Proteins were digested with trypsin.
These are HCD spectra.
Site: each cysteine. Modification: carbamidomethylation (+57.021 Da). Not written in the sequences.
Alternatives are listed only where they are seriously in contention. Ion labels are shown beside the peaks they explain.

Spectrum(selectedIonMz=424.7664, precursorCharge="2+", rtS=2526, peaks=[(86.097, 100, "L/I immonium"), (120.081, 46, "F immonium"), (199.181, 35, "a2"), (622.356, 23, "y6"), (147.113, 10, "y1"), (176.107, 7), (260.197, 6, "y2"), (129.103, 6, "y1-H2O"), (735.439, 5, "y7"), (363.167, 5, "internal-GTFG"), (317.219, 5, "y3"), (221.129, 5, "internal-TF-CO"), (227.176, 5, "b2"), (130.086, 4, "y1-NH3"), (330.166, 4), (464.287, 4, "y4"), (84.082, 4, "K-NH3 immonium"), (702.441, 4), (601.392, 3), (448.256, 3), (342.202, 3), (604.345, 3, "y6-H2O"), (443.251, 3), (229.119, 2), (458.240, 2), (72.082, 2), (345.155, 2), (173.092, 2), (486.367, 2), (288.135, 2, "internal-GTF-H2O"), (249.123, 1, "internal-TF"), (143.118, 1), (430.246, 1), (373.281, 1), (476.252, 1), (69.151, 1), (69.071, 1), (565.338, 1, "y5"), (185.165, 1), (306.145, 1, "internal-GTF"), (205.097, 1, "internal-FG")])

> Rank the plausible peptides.
LIGTFGLK, 0.99

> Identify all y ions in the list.
y1, y2, y3, y4, y5, y6 and y7.

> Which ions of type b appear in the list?
b2.